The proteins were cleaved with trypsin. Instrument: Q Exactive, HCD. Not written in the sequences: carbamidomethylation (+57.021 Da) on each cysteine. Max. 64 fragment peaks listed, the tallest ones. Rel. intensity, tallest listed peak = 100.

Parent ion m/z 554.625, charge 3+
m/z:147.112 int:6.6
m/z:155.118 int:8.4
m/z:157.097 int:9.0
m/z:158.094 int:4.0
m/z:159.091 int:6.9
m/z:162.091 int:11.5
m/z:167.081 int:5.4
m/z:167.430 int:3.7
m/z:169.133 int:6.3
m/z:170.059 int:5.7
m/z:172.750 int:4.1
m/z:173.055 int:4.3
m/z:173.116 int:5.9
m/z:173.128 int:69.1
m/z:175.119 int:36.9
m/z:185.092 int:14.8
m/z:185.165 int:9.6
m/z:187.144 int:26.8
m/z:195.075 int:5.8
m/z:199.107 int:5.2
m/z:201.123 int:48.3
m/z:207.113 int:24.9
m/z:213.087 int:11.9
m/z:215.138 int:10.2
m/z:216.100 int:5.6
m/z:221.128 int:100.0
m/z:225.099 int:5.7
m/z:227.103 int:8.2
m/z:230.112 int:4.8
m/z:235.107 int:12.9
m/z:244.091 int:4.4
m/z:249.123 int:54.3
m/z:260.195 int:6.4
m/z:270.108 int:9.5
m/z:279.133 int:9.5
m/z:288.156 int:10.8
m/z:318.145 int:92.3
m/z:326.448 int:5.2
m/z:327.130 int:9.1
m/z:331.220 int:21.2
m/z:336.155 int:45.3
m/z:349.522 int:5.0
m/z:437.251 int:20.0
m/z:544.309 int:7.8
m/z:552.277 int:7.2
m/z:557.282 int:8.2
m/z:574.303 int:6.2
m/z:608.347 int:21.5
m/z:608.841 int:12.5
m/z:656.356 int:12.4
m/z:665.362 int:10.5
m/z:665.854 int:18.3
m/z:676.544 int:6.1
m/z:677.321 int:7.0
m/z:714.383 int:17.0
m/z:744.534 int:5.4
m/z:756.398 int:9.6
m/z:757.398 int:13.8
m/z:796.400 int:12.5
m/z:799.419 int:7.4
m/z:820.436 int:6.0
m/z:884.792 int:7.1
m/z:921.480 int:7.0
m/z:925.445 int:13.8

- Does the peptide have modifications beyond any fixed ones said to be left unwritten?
  No modifications to list.

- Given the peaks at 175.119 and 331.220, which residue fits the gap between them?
  Gap 156.101: arginine (R), residue mass 156.101.

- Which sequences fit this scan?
  1. FSPDGATLVTVGADRR, probability 99%

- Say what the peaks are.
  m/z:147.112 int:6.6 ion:unassigned
m/z:155.118 int:8.4 ion:unassigned
m/z:157.097 int:9.0 ion:unassigned
m/z:158.094 int:4.0 ion:y1-NH3
m/z:159.091 int:6.9 ion:unassigned
m/z:162.091 int:11.5 ion:unassigned
m/z:167.081 int:5.4 ion:unassigned
m/z:167.430 int:3.7 ion:unassigned
m/z:169.133 int:6.3 ion:unassigned
m/z:170.059 int:5.7 ion:unassigned
m/z:172.750 int:4.1 ion:unassigned
m/z:173.055 int:4.3 ion:unassigned
m/z:173.116 int:5.9 ion:unassigned
m/z:173.128 int:69.1 ion:unassigned
m/z:175.119 int:36.9 ion:y1
m/z:185.092 int:14.8 ion:unassigned
m/z:185.165 int:9.6 ion:unassigned
m/z:187.144 int:26.8 ion:unassigned
m/z:195.075 int:5.8 ion:unassigned
m/z:199.107 int:5.2 ion:unassigned
m/z:201.123 int:48.3 ion:unassigned
m/z:207.113 int:24.9 ion:a2
m/z:213.087 int:11.9 ion:unassigned
m/z:215.138 int:10.2 ion:unassigned
m/z:216.100 int:5.6 ion:unassigned
m/z:221.128 int:100.0 ion:unassigned
m/z:225.099 int:5.7 ion:unassigned
m/z:227.103 int:8.2 ion:unassigned
m/z:230.112 int:4.8 ion:internal GAT
m/z:235.107 int:12.9 ion:b2
m/z:244.091 int:4.4 ion:internal DGA
m/z:249.123 int:54.3 ion:unassigned
m/z:260.195 int:6.4 ion:unassigned
m/z:270.108 int:9.5 ion:internal PDG
m/z:279.133 int:9.5 ion:unassigned
m/z:288.156 int:10.8 ion:unassigned
m/z:318.145 int:92.3 ion:unassigned
m/z:326.448 int:5.2 ion:unassigned
m/z:327.130 int:9.1 ion:unassigned
m/z:331.220 int:21.2 ion:y2
m/z:336.155 int:45.3 ion:unassigned
m/z:349.522 int:5.0 ion:unassigned
m/z:437.251 int:20.0 ion:y8^2
m/z:544.309 int:7.8 ion:y10^2
m/z:552.277 int:7.2 ion:unassigned
m/z:557.282 int:8.2 ion:y5-NH3
m/z:574.303 int:6.2 ion:y5
m/z:608.347 int:21.5 ion:y12^2
m/z:608.841 int:12.5 ion:unassigned
m/z:656.356 int:12.4 ion:y6-NH3
m/z:665.362 int:10.5 ion:unassigned
m/z:665.854 int:18.3 ion:y13^2
m/z:676.544 int:6.1 ion:unassigned
m/z:677.321 int:7.0 ion:unassigned
m/z:714.383 int:17.0 ion:y14^2
m/z:744.534 int:5.4 ion:unassigned
m/z:756.398 int:9.6 ion:y7-H2O
m/z:757.398 int:13.8 ion:y7-NH3
m/z:796.400 int:12.5 ion:unassigned
m/z:799.419 int:7.4 ion:unassigned
m/z:820.436 int:6.0 ion:unassigned
m/z:884.792 int:7.1 ion:unassigned
m/z:921.480 int:7.0 ion:unassigned
m/z:925.445 int:13.8 ion:unassigned

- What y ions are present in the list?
  y1, y2, y5, y8, y10, y12, y13 and y14.

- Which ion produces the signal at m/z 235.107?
  The m/z 235.107 peak is b2, meaning the first 2 residues (FS), charge 1+.

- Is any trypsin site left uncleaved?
  Uncut after R15; total 1.